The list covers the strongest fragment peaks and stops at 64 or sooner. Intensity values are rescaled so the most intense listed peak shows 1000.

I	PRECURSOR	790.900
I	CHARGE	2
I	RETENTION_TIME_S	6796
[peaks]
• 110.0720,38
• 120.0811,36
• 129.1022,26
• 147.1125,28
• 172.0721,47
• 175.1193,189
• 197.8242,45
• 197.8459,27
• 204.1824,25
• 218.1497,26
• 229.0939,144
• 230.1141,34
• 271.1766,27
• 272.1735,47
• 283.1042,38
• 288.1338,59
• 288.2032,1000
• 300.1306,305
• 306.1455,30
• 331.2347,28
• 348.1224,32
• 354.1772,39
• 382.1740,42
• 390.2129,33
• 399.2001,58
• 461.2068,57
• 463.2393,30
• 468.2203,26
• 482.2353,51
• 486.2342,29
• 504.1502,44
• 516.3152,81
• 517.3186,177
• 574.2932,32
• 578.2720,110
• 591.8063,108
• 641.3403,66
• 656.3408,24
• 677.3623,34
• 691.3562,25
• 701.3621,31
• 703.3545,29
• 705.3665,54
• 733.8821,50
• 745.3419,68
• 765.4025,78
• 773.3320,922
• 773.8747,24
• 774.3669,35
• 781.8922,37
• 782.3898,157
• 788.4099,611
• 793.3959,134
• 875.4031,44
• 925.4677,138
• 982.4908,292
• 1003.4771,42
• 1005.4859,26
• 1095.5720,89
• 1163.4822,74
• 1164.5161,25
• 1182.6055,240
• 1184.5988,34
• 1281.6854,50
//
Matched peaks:
| m/z | ion |
|---|---|
| 175.12 | y1 |
| 390.21 | y4 |
| 578.27 | y6 |
| 691.36 | y7 |
| 788.41 | y8 |
| 925.47 | y9 |
| 463.24 | y9^2+ |
| 982.49 | y10 |
| 1095.57 | y11 |
| 1182.61 | y12 |
| 591.81 | y12^2+ |
| 1281.69 | y13 |
| 641.34 | y13^2+ |
| 705.37 | y15^2+ |
| 733.88 | y16^2+ |
| 172.07 | b2 |
| 229.09 | b3 |
| 300.13 | b4 |
| 399.20 | b5 |
| 486.23 | b6 |
| 656.34 | b8 |
| 793.40 | b9 |
| 283.10 | b4-17 |
| 382.17 | b5-17 |
| 468.22 | b6-18 |
| 765.40 | a9 |
| 781.89 | precursor-18^2+ |
| 782.39 | precursor-17^2+ |
| 110.07 | immonium H |
Assignment: NGGAVSLGHPIGMSGAR (firm, 99%)
Modified residues: none | Elemental formula: C65H109N23O21S | Calculated mass: 1579.7889 Da | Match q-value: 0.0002 | Protein: Acetyl-CoA acetyltransferase, mitochondrial (ACAT1, P24752) | Taxon: Homo sapiens | Stretches of unproven order: G12-M13, S14-A16

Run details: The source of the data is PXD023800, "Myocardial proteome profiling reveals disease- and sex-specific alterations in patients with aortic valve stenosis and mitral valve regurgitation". Derived from Homo sapiens. Proteins were subjected to digestion with trypsin. Fragmentation = HCD.